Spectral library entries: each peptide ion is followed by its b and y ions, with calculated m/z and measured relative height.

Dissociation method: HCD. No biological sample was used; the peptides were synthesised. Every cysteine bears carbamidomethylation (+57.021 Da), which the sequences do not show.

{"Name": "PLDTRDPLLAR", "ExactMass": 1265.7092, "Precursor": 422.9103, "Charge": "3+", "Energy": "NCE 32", "peak_mz": [175.119,211.144,246.156,285.192,292.164,326.171,349.677,359.240,398.203,420.756,427.219,454.745,471.280,511.287,528.793,546.806,569.377,583.320,585.336,684.404,698.347,795.400,908.484,1021.568], "i": [14,5,3,1,1,3,7,7,1,1,1,1,100,1,36,1,36,2,44,4,3,1,1,1], "ion": ["y1","b2","y2","y5²⁺","b5²⁺","b3","b6²⁺","y3","b7²⁺","y7²⁺","b4","b8²⁺","y8²⁺","b9²⁺","y9²⁺","b10²⁺","y5","b5","y10²⁺","y6","b6","b7","b8","b9"]}

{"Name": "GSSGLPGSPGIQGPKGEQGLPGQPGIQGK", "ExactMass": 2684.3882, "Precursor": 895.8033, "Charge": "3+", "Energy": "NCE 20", "peak_mz": [204.134,289.114,332.193,402.198,441.246,499.251,590.328,599.351,643.305,795.934,824.444,881.484,888.474,902.963,910.463,973.526,1022.053,1044.029,1051.589,1065.569,1094.079,1142.606,1199.148], "i": [1,3,1,16,3,1,1,5,3,1,2,12,2,3,1,1,13,2,1,1,5,100,2], "ion": ["y2","b4","y3","b5","y9²⁺","b6","y12²⁺","y6","b8","y16²⁺","y17²⁺","y9","y18²⁺","b20²⁺","b11","y20²⁺","y21²⁺","b23²⁺","y11","y22²⁺","y23²⁺","y24²⁺","y25²⁺"]}

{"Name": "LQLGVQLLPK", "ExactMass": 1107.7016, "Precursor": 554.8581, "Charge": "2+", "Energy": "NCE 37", "peak_mz": [147.113,242.150,244.166,299.700,355.234,357.250,412.255,470.334,511.324,598.392,639.382,697.461,752.466,754.482,867.566,995.625], "i": [10,100,83,1,14,18,7,8,45,11,3,5,2,28,32,1], "ion": ["y1","b2","y2","y5²⁺","b3","y3","b4","y4","b5","y5","b6","y6","b7","y7","y8","y9"]}

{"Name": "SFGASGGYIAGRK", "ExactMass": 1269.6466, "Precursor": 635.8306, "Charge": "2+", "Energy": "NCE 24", "peak_mz": [235.108,292.129,360.235,363.166,431.272,450.198,454.751,490.270,518.780,544.357,592.315,707.420,764.441,821.463,840.389,908.495,979.532,1036.553], "i": [30,45,19,19,23,8,22,19,100,17,26,5,20,50,8,86,8,64], "ion": ["b2","b3","y3","b4","y4","b5","y9²⁺","y10²⁺","y11²⁺","y5","y12²⁺","y6","y7","y8","b9","y9","y10","y11"]}